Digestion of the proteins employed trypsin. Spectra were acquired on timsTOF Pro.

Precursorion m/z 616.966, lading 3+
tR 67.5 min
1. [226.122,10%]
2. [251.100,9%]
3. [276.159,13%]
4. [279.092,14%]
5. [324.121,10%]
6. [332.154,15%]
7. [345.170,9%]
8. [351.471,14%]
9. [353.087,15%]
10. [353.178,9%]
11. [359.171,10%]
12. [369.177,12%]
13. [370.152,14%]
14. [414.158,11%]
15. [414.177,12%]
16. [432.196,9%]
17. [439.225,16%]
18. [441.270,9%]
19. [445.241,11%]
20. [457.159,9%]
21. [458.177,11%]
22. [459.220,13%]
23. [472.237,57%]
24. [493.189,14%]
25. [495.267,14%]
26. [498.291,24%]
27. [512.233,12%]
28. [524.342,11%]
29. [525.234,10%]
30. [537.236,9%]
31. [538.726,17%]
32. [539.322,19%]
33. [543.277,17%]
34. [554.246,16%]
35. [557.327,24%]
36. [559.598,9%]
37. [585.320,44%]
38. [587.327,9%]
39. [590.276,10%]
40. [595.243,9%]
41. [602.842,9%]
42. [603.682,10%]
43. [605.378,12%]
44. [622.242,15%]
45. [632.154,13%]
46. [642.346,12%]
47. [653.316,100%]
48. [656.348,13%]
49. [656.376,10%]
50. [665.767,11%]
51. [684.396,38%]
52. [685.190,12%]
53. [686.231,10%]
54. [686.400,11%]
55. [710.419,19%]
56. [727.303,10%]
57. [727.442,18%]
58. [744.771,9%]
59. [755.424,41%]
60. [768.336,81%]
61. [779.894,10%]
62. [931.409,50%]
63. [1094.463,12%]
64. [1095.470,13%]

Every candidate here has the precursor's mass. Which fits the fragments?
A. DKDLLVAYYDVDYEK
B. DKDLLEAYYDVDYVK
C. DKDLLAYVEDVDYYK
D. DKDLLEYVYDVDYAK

Option A: DKDLLVAYYDVDYEK.

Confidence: 0.99
Peak labels: 226.122 b_2-H2O | 276.159 y_2 | 439.225 y_3 | 441.270 DLLV internal | 472.237 b_4 | 538.726 y_8-H2O²⁺ | 554.246 y_4 | 557.327 a_5 | 585.320 b_5 | 590.276 b_10-NH3²⁺ | 653.316 y_5 | 684.396 b_6 | 755.424 b_7 | 768.336 y_6 | 931.409 y_7 | 1094.463 y_8 | 1095.470 y_8+i